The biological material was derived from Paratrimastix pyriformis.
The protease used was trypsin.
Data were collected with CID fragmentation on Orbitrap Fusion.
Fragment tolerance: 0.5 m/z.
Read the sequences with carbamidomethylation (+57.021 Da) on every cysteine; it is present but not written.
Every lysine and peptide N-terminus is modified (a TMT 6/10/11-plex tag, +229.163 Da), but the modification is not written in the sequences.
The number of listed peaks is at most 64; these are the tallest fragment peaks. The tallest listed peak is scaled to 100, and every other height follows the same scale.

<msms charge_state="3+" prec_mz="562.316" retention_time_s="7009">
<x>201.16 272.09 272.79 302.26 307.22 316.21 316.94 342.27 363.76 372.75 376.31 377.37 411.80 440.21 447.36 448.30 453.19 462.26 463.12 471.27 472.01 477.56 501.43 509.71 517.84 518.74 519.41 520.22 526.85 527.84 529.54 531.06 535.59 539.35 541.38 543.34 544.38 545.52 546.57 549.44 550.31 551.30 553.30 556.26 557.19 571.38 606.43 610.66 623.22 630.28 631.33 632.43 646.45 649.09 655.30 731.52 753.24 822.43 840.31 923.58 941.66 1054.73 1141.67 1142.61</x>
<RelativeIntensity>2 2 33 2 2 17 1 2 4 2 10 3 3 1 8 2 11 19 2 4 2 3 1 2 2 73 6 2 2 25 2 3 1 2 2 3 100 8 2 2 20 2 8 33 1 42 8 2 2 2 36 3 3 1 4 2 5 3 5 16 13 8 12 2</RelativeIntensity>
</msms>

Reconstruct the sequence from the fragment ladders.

The precursor's neutral mass is 1683.926 Da, given m/z 562.316 and charge 3+.

We read the y series from the C-terminus, starting from water plus a proton (19.018):
y1 376.31: +357.29 = K(+229.16)
y2 447.36: +71.05 = A
y3 544.38: +97.02 = P
y4 631.33: +86.95 = S
MH+ exceeds the last y ion by 1053.60, corresponding to unidentified residues

The b ladder begins at 1.007 (a proton) and is read from the N-terminus:
b ion 606.43: +605.42 = unidentified residues
b ion 753.24: +146.81 = F
b ion 840.31: +87.07 = S
b ion 941.66: +101.35 = T
b ion 1054.73: +113.07 = L/I
b ion 1141.67: +86.94 = S
How far from the last b ion to MH+ minus water? 525.25 = unidentified residues

These steps get as far as [605.42]FSTLSPAK, leaving the gaps open. L = Leu or Ile.

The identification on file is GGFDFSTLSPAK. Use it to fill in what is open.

The gap of 605.42 is (tmt)-GGFD, calculated 605.301.
Whole peptide: calculated 1683.924 Da, measured 1683.926.

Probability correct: 0.99
Annotation:
376.31	y1
447.36	y2
544.38	y3
272.79	y3++
631.33	y4
606.43	b4
753.24	b5
840.31	b6
941.66	b7
471.27	b7++
1054.73	b8
527.84	b8++
1141.67	b9
571.38	b9++
655.30	b11++
822.43	b6-H2O
411.80	b6-H2O++
923.58	b7-H2O
462.26	b7-H2O++
518.74	b8-H2O++
646.45	b11-H2O++
316.21	a2 or y4++
556.26	prec-H2O+++
377.37	y1 13C
448.30	y2 13C
545.52	y3 13C
632.43	y4 13C
1142.61	b9 13C